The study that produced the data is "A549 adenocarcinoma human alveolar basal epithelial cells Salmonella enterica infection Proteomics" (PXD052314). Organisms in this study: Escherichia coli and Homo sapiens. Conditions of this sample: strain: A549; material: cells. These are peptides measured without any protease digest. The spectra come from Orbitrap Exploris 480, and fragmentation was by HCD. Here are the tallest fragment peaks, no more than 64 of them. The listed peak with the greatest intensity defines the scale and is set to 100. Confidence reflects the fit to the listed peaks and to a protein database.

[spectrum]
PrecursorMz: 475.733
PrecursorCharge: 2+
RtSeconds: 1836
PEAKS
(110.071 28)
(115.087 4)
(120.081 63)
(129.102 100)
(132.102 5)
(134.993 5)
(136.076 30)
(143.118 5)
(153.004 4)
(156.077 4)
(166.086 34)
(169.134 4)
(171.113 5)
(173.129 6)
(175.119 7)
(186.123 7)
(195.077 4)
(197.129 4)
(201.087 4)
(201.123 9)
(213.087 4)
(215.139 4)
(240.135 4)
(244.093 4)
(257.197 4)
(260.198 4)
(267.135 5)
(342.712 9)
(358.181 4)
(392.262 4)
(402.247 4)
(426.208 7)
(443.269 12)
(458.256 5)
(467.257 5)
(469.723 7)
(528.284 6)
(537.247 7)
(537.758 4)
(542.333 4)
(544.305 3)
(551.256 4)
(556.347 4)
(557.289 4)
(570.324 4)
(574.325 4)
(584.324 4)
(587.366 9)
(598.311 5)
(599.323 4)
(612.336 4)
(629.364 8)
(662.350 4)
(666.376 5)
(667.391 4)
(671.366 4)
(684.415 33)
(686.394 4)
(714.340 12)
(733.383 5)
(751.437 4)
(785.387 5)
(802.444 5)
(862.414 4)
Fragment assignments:
- Imm-F, 120.081
- y1, 166.086
- b7, 714.340
- b5, 528.284
- b8, 785.387
Interpretation: KLGDNGEAF
Conf.: toss-up, 50%
Not ruled out: KGNVEADAF [long shot, 10%]; anything else [toss-up, 40%]
Precursor neutral mass: 949.451 Da